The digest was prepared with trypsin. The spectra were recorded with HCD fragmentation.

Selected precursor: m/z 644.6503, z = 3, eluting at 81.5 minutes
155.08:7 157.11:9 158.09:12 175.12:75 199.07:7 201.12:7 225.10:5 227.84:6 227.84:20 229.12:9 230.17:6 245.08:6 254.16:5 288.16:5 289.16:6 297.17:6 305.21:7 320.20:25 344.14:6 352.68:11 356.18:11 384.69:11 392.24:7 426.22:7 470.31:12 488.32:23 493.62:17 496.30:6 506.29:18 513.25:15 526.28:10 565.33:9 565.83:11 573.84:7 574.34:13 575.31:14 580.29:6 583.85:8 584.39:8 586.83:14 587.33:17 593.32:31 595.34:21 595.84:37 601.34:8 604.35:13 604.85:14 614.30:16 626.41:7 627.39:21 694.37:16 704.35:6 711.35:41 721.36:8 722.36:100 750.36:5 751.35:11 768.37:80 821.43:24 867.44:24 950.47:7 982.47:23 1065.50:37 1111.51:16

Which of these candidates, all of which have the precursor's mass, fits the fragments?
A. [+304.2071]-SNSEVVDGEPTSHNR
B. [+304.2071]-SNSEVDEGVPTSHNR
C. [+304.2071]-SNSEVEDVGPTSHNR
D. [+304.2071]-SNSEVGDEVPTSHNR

C - [+304.2071]-SNSEVEDVGPTSHNR. Matched b and y ions per candidate: 13 for A, 15 for B, 19 for C and 13 for D.

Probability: 0.99
Ions assigned:
155.08,internal GP
157.11,y1-H2O
158.09,y1-NH3
175.12,y1
201.12,internal EV-CO
225.10,internal SH
229.12,internal EV
245.08,internal ED
289.16,y2
305.21,tag ion
344.14,internal VED
356.18,y6 2+
384.69,y7 2+
392.24,b1
426.22,y3
506.29,b2
513.25,y4
565.33,a3
575.31,b3-H2O
593.32,b3
614.30,y5
694.37,a4
704.35,b4-H2O
711.35,y6
722.36,b4
750.36,y7-H2O
751.35,y7-NH3
768.37,y7
821.43,b5
867.44,y8
950.47,b6
982.47,y9
1065.50,b7
1111.51,y10